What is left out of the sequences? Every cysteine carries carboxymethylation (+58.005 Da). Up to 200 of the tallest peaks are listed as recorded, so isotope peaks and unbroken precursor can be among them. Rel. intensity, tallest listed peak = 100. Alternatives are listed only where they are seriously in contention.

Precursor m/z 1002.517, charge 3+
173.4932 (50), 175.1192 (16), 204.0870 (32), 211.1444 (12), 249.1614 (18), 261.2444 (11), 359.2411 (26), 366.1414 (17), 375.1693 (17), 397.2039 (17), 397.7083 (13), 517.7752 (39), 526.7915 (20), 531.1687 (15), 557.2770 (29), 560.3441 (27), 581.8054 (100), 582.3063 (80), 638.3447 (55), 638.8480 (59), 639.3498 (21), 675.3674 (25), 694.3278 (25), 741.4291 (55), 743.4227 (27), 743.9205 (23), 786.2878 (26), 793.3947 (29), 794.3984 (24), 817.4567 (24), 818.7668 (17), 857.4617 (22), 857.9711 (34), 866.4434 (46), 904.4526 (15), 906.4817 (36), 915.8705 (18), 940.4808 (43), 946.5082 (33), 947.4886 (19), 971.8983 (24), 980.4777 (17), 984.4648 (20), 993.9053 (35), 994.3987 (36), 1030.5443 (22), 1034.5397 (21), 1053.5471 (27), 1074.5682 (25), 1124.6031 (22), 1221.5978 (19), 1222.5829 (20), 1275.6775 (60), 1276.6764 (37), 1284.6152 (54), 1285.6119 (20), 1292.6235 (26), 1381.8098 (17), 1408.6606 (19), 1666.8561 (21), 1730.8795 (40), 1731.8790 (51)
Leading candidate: DRDAVHVLQQLPLLDAM[Oxidation]QESSQGVLAR
Confidence: 0.99
Runners-up: n/a
Modifications: oxidation on M17
Molecular formula: C127H213N39O43S
Monoisotopic mass: 3004.5400 Da
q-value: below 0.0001
Source protein: BPI fold containing family B member 1 (BPIFB1, A0A4X1T1S8)
Neutral mass: 3004.529 Da
Order not shown by the fragments: D1-V5, P12-L13, L14-D15, S20-V24, L25-A26
Fragment annotation: 175.12 y1, 211.14 int(LP), 359.24 y3, 397.20 b7^2, 397.71 b7^2 M+1, 517.78 b9^2, 557.28 b5, 581.81 b10^2, 582.31 b10^2 M+1, 638.34 b11^2, 638.85 b11^2 M+1, 639.35 b11^2 M+2, 694.33 b6, 743.42 b13^2, 743.92 b13^2 M+1, 793.39 b7, 794.40 b7 M+1, 817.46 y8, 857.46 b15^2, 857.97 b15^2 M+1, 906.48 b8, 946.51 y9, 1030.54 b18^2, 1034.54 b9, 1074.57 y10, 1221.60 y11, 1275.68 b11, 1276.68 b11 M+1, 1292.62 y12, 1730.88 y16, 1731.88 y16 M+1

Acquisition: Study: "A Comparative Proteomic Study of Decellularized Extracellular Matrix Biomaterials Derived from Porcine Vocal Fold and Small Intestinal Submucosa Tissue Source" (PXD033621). The sample was sourced from Sus scrofa. Recorded for this sample: material: vocal fold; treatment: decellularized. Proteolysis: trypsin. Run on Orbitrap Fusion.